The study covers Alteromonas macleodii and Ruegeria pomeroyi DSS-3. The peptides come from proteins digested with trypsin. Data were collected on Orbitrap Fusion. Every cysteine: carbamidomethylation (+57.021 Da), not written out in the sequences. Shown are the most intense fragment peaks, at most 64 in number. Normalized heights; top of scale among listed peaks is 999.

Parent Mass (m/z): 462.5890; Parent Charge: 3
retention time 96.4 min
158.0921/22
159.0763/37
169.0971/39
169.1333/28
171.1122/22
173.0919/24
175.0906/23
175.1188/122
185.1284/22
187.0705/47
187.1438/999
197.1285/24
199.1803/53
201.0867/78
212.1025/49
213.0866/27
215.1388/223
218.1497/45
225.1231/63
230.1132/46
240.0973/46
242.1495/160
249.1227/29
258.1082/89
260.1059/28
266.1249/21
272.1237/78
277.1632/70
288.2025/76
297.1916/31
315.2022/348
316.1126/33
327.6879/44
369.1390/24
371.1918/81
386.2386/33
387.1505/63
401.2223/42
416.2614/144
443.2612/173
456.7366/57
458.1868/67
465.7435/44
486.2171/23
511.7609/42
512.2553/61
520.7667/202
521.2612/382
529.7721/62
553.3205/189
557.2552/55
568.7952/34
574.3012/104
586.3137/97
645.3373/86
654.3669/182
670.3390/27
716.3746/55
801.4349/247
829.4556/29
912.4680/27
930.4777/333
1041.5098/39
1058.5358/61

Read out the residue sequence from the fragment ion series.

The precursor appears at m/z 462.5890 with charge 3+; its neutral mass is 1384.745 Da.

y ions read from the C-terminal end; the starting point is water plus a proton (19.018):
y1 175.1188: +156.1010 = R
y2 288.2025: +113.0837 = L/I
y3 416.2614: +128.0589 = Q
y4 553.3205: +137.0591 = H
y5 654.3669: +101.0464 = T
y6 801.4349: +147.0680 = F
y7 930.4777: +129.0428 = E
y8 1058.5358: +128.0581 = Q
Difference between MH+ and the last y ion: 327.22 = an unassigned stretch

These singly charged ions give only part of the sequence: <gap 327.22>QEFTHQLR. L stands for leucine or isoleucine, which have the same mass.

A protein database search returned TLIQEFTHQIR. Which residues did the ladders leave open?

327.22: TLI, 327.216 by calculation
The peptide's calculated mass is 1384.746 Da.

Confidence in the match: 99%
Assigned peaks: 175.1188 -> y1 | 288.2025 -> y2 | 416.2614 -> y3 | 553.3205 -> y4 | 277.1632 -> y4 2+ | 654.3669 -> y5 | 327.6879 -> y5 2+ | 801.4349 -> y6 | 401.2223 -> y6 2+ | 930.4777 -> y7 | 465.7435 -> y7 2+ | 1058.5358 -> y8 | 529.7721 -> y8 2+ | 586.3137 -> y9 2+ | 215.1388 -> b2 | 158.0921 -> y1-NH3 | 912.4680 -> y7-H2O | 456.7366 -> y7-H2O 2+ | 1041.5098 -> y8-NH3 | 520.7667 -> y8-H2O 2+ | 521.2612 -> y8-NH3 2+ | 197.1285 -> b2-H2O | 187.1438 -> a2 | 242.1495 -> internal IQ | 249.1227 -> internal FT | 266.1249 -> internal HQ | 371.1918 -> internal IQE
Likely also present: ADAEAVLAAMGAPAK (3+, m/z 462.57): 187.0705 -> b2 | 218.1497 -> y2 | 258.1082 -> b3 | 315.2022 -> y3 | 386.2386 -> y4 | 387.1505 -> b4 | 443.2612 -> y5 | 458.1868 -> b5 | 557.2552 -> b6 | 574.3012 -> y6 | 645.3373 -> y7 | 670.3390 -> b7 | 716.3746 -> y8 | 829.4556 -> y9